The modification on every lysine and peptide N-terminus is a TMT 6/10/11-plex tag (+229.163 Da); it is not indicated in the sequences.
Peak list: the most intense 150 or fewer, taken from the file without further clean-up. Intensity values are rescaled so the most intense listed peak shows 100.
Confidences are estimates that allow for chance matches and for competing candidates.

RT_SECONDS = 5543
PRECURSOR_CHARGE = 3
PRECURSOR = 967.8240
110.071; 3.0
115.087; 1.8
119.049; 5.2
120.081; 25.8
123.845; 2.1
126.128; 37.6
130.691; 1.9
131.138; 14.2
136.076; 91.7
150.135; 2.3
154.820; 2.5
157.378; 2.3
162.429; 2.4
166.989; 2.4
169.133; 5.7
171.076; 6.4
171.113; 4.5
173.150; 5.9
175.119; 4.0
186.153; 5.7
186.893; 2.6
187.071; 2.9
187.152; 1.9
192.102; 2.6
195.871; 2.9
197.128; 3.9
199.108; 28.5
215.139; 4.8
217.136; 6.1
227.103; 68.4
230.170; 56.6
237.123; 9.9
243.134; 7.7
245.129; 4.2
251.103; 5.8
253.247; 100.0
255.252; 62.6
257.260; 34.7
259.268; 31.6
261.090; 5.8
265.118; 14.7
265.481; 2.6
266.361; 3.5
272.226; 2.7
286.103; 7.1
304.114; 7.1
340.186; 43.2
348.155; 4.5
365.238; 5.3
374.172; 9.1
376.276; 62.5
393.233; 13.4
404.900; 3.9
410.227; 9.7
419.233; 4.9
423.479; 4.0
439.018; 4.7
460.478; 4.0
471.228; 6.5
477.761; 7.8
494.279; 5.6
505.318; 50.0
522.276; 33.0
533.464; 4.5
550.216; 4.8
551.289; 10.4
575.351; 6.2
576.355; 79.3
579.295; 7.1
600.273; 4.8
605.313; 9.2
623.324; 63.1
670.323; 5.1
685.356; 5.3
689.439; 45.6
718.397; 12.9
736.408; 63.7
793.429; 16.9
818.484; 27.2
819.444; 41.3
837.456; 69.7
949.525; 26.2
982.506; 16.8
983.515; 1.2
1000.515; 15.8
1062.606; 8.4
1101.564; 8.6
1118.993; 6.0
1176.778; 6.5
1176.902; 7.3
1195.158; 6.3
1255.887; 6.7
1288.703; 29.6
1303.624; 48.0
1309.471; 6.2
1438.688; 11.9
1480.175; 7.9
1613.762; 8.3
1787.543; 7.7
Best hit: YETITYTSDYFPELMELAEK (confidence 99%)
Calculated monoisotopic mass: 2900.4447 Da | Error: +1.9 ppm | Measured neutral mass: 2900.450 Da
What each peak is: 376.276 y1; 505.318 y2; 576.355 y3; 689.439 y4; 818.484 y5; 949.525 y6; 1062.606 y7; 1288.703 y9; 393.233 b1; 522.276 b2; 623.324 b3; 736.408 b4; 837.456 b5; 1000.515 b6; 1101.564 b7; 1303.624 b9; 1613.762 b11; 605.313 b3-H2O; 819.444 b5-H2O; 982.506 b6-H2O; 365.238 a1; 494.279 a2; 197.128 int. TI-H2O; 199.108 int. PE-CO; 215.139 int. TI; 227.103 int. PE; 237.123 int. TY-CO; 243.134 int. EL; 245.129 int. FP; 261.090 int. ME; 265.118 int. TY; 286.103 int. TSD-H2O; 304.114 int. TSD; 340.186 int. PEL; 374.172 int. FPE; 471.228 int. PELM; 600.273 int. PELME; 120.081 F immonium; 136.076 Y immonium; 230.170 tag ion; 126.128 reporter ion; 131.138 reporter ion; 983.515 b6-H2O 13C

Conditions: This sample is of Lathyrus oleraceus subsp. oleraceus origin. The sample was digested using trypsin. The experiment used Q Exactive as its mass spectrometer.